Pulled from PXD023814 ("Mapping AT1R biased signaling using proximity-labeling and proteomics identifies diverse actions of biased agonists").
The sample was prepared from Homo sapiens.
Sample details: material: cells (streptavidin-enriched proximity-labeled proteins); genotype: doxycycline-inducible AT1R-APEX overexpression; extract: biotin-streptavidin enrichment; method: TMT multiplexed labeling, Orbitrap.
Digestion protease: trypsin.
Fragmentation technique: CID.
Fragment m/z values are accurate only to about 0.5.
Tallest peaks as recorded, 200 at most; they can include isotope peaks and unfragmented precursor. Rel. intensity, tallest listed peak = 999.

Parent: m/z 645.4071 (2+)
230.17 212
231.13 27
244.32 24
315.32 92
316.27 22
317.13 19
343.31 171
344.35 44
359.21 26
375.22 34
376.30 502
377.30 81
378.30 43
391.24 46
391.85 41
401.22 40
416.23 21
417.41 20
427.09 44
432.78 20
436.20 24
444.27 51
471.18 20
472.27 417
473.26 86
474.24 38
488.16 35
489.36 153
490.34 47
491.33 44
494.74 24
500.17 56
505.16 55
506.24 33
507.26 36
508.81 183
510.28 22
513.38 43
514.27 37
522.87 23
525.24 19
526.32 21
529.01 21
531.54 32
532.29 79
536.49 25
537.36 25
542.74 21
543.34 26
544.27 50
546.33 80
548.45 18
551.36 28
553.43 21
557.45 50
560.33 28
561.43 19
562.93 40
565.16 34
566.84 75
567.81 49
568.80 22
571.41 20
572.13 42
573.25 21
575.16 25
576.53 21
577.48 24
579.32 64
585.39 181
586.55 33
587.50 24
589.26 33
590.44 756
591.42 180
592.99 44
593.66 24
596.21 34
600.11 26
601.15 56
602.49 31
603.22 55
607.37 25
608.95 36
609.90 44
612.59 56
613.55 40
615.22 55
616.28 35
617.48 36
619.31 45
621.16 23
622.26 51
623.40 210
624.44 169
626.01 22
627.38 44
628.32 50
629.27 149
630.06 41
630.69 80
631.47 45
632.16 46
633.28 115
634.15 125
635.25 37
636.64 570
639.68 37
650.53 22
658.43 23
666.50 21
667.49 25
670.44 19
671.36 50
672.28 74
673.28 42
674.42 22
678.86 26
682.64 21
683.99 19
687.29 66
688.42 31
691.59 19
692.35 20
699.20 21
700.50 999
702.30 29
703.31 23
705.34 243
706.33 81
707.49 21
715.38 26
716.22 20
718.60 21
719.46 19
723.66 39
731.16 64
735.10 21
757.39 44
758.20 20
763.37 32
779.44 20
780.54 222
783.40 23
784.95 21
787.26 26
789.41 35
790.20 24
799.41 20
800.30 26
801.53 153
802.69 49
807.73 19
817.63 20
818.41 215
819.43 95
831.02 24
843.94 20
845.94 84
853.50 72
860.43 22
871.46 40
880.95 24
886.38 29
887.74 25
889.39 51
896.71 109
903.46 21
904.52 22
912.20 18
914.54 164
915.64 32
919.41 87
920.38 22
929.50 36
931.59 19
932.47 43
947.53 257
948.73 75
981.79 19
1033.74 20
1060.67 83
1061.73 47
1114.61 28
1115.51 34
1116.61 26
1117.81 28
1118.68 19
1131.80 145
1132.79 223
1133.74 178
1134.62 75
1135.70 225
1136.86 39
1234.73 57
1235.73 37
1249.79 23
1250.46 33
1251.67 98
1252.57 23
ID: (+229.16)-LELDTIK(+229.16) - weak / (+229.16)-LEIDTIK(+229.16) - very weak
Measured neutral mass: 1288.800 Da
Annotation (best match):
315.32 → a1
343.31 → b1
376.30 → y1
377.30 → y1 isotope
444.27 → a2
472.27 → b2
473.26 → b2 isotope
489.36 → y2
490.34 → y2 isotope
585.39 → b3
586.55 → b3 isotope
590.44 → y3
591.42 → y3 isotope
636.64 → precursor-H2O 2+
700.50 → b4
705.34 → y4
706.33 → y4 isotope
783.40 → b5-H2O
801.53 → b5 or y5-NH3
818.41 → y5
819.43 → y5 isotope
914.54 → b6
915.64 → b6 isotope
947.53 → y6
948.73 → y6 isotope